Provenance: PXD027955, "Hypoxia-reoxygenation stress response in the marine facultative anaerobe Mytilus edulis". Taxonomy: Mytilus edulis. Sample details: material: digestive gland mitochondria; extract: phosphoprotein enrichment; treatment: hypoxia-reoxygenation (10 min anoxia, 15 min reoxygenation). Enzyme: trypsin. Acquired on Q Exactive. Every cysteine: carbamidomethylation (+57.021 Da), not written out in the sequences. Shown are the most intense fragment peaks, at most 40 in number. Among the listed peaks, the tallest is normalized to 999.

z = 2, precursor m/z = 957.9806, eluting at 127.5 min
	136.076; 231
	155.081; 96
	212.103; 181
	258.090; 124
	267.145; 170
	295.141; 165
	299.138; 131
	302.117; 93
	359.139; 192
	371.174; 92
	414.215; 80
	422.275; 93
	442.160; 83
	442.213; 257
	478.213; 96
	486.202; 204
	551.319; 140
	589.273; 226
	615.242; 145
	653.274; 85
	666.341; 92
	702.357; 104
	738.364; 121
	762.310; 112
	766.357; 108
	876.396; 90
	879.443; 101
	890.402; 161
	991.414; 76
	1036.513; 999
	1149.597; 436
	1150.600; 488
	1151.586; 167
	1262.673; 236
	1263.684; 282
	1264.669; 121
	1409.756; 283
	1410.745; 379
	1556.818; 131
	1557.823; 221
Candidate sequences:
* GPGM(ox)FFILPCLDEFKK (0.99)
Mods: oxidation on M4
Molecular formula: C90H135N19O23S2
Error: +2.4 ppm
Intensity explained: 73%
Backbone bonds with an ion: 10 of 15
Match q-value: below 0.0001
Order taken from the database: G1-P2, P9-L11, F14-K16
Labelled peaks:
b2: 155.081
b3: 212.103
internal PC: 258.090
b4-CH4SO: 295.141
internal PGM(ox): 302.117
b4: 359.139
internal LPC: 371.174
y3: 422.275
internal PCLD: 486.202
y4: 551.319
b6-CH4SO: 589.273
internal PCLDE: 615.242
b6: 653.274
y5: 666.341
b7-CH4SO: 702.357
a7: 738.364
internal PCLDEF: 762.310
b7: 766.357
b8: 879.443
y8: 1036.513
y9: 1149.597
y9+i: 1150.600
y10: 1262.673
y10+i: 1263.684
y11: 1409.756
y12: 1556.818
y12+i: 1557.823